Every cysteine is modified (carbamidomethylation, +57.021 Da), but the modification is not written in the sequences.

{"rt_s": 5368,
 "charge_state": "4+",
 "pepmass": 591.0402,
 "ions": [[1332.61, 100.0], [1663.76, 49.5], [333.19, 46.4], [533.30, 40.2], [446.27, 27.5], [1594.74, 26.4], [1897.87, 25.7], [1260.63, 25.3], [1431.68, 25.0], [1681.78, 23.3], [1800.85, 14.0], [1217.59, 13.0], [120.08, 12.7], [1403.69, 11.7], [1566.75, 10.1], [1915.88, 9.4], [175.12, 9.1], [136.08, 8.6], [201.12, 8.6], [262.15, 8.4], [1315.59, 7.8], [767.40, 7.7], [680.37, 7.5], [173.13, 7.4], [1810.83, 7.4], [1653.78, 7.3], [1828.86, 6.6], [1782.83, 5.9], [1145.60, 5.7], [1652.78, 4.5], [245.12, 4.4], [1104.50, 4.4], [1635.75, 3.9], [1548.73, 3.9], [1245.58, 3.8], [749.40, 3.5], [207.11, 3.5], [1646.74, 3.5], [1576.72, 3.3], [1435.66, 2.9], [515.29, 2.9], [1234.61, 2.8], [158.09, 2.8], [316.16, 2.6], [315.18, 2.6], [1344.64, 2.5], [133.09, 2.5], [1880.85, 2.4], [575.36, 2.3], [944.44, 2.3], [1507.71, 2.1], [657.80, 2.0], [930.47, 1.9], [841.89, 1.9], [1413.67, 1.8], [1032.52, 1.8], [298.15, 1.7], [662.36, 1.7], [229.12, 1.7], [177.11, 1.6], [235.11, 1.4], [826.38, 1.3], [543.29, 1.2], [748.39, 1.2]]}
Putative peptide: DILNQIT[Phospho]KPNDVYSFSLASR
Certainty: 85%
Close rivals: something else (confidence 15%)
Modifications: phosphorylation on T7
Formula: C101H162N27O36P
Calculated mass: 2360.1413 Da
Precursor mass error: -4.1 ppm
Bond coverage: 11 of 19
Taxon: Gallus gallus
Observed mass: 2360.132 Da
Residues the ladder does not order: D1-I2, L3-N10
Identified fragments:
175.12 y1 +R
262.15 y2 +S
333.19 y3 +A
446.27 y4 +L
533.30 y5 +S
680.37 y6 +F
767.40 y7 +S
930.47 y8 +Y
229.12 b2 +DI
1217.59 b10
1332.61 b11 +D
1431.68 b12 +V
1594.74 b13 +Y
1681.78 b14 +S
1828.86 b15 +F
1915.88 b16 +S
158.09 y1-17
245.12 y2-17
315.18 y3-18
316.16 y3-17
515.29 y5-18
662.36 y6-18
749.40 y7-18
1646.74 y14-18
944.44 y16-18^2
1315.59 b11-17
657.80 b11-18^2
1413.67 b12-18
1576.72 b13-18
1663.76 b14-18
1810.83 b15-18
1897.87 b16-18
201.12 a2
1403.69 a12
1566.75 a13
1653.78 a14
1800.85 a15
207.11 internal-SF-28
235.11 internal-SF
136.08 Imm-Y

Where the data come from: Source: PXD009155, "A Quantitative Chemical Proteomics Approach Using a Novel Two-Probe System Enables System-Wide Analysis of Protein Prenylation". The study's record names Homo sapiens and Mus musculus. The proteins were cleaved with trypsin. Instrument for these spectra: Q Exactive.